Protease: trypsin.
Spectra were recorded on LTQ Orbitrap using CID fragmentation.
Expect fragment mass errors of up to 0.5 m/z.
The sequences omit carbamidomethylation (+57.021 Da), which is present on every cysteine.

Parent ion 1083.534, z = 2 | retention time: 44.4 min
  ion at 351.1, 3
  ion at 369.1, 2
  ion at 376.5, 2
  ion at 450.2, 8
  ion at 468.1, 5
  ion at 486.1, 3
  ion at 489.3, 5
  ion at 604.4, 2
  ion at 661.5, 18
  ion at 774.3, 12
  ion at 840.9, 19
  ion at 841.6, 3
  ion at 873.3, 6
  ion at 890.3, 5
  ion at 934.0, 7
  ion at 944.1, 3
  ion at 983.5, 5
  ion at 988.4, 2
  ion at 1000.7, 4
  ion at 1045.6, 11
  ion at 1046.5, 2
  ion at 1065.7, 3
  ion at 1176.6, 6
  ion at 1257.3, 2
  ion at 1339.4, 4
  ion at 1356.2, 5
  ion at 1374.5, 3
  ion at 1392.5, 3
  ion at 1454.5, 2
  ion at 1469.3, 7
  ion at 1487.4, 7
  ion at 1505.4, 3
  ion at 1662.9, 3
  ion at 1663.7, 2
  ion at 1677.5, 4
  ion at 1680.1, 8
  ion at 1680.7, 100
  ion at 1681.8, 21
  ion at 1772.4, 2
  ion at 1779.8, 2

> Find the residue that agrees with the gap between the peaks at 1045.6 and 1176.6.
A gap of 131.0 fits methionine (M), residue mass 131.0.

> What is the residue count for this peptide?
A total of 20 residues.

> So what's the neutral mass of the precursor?
Using (m/z − 1.00728) × 2, the mass is 2165.053 Da.

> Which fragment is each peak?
{"489.3": "y4", "604.4": "y5", "774.3": "y7", "873.3": "y8", "988.4": "y9", "1045.6": "y10", "1176.6": "y11", "1339.4": "y12", "1454.5": "y13", "1680.7": "y15", "840.9": "y15^2", "1779.8": "y16", "890.3": "y16^2", "934.0": "y17^2", "983.5": "y18^2", "486.1": "b5", "1392.5": "b13", "369.1": "b4-H2O", "468.1": "b5-H2O", "1374.5": "b13-H2O", "661.5": "y6 or y12-H2O^2", "1046.5": "y10+i", "1681.8": "y15+i"}

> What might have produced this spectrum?
VTVSVPEDYMGDVIGDINSR (very likely)

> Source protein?
Elongation factor G (fusA_2, A0A136WDM1, Anaerotignum neopropionicum), residues 609 to 628.

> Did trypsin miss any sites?
It has none.

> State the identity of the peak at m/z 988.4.
What appears at m/z 988.4 is y9, namely the last 9 residues (DVIGDINSR), charge 1+.